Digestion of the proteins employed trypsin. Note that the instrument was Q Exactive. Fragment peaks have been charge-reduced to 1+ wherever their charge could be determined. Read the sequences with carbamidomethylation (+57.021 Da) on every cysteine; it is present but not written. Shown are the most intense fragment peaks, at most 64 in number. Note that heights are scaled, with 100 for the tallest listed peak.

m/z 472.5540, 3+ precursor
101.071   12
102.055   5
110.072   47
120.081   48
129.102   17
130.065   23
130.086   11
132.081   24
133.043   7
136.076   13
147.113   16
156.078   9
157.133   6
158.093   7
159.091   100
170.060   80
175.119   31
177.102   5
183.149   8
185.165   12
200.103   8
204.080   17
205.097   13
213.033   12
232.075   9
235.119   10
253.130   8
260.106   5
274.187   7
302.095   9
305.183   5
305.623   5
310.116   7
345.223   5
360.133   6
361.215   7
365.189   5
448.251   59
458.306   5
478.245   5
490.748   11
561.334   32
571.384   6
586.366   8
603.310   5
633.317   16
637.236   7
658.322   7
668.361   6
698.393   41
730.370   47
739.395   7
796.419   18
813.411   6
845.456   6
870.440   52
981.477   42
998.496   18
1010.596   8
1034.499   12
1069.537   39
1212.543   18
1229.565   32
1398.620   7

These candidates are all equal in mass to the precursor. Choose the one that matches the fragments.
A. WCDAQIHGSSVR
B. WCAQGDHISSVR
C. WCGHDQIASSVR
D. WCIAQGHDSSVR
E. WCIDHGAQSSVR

WCAQGDHISSVR, labeled B. Per candidate, the matched b and y ions number 6 for A, 10 for B, 6 for C, 6 for D and 6 for E.

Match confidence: 99%
Matched peaks: y1 at 175.119 | y2 at 274.187 | y3 at 361.215 | y4 at 448.251 | y5 at 561.334 | y6 at 698.393 | y8 at 870.440 | y9 at 998.496 | y10 at 1069.537 | y11 at 1229.565 | y1-NH3 at 158.093 | y9-NH3 at 981.477 | y9-H2O++ at 490.748 | y11-NH3 at 1212.543 | internal-AQ at 200.103 | internal-CA-CO at 204.080 | internal-CA at 232.075 | internal-GDH at 310.116 | internal-CAQ at 360.133 | imm Q at 101.071 | imm H at 110.072 | imm C(cam) at 133.043 | imm W at 159.091